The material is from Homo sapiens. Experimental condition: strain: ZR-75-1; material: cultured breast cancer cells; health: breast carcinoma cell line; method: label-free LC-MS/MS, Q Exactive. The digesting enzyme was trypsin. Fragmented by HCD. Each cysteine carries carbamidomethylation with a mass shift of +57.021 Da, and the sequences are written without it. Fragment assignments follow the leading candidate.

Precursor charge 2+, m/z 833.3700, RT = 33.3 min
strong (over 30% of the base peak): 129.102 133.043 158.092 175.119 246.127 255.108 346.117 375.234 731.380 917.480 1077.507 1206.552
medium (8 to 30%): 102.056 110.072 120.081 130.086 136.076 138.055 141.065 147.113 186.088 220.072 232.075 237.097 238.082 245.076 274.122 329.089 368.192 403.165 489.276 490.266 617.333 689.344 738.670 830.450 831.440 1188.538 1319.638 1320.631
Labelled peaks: y1 at 175.12 | y3 at 375.23 | y4 at 489.28 | y5 at 617.33 | y6 at 731.38 | y7 at 830.45 | y8 at 917.48 | y9 at 1077.51 | y10 at 1206.55 | y11 at 1319.64 | b2 at 186.09 | b3 at 346.12 | y10-H2O at 1188.54 | b3-NH3 at 329.09 | a2 at 158.09 | int AC at 232.08 | int CI-CO at 246.13 | int CI at 274.12 | int CIE at 403.17 | imm(E) at 102.06 | imm(C(cam)) at 133.04 | y11 iso1 at 1320.63
Match: NACIECSVNQNSIR picked at isotope +1
Confidence: probable
Mods: only the fixed ones
Chemical formula: C64H109N23O25S2
Intensity explained: 70%
Organism: Homo sapiens
Precursor neutral mass: 1664.725 Da (M+1 peak)
Residues whose order the peaks leave open: N1-A2, S12-I13